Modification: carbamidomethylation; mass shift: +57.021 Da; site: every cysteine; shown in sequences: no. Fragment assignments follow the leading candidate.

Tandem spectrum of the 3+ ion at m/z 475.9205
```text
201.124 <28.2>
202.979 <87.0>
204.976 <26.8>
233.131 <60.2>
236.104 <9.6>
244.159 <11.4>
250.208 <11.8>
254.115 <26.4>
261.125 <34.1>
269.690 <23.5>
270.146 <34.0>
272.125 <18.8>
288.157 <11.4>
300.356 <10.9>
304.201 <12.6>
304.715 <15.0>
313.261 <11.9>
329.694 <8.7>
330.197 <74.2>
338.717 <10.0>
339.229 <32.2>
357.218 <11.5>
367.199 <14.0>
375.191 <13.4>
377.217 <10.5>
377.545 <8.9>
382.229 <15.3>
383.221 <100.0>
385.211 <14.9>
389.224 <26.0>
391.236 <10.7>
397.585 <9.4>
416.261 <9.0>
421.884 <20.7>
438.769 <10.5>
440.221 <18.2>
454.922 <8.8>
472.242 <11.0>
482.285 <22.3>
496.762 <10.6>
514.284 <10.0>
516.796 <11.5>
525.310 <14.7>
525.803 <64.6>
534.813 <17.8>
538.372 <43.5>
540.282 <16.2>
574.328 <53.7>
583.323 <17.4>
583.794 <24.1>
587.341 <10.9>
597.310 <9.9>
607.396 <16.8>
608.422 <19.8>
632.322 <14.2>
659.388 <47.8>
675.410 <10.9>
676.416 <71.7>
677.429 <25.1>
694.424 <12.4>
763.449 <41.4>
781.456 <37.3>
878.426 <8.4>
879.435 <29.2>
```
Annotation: no ion series assigned
Candidate: no peptide assigned
Neutral mass: 1424.740 Da

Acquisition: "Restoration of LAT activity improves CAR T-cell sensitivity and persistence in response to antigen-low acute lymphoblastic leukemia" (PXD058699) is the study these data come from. Source species: Homo sapiens. Digestion of the proteins employed trypsin. The peptide ions were fragmented by HCD; the mass spectrometer was Q Exactive HF-X.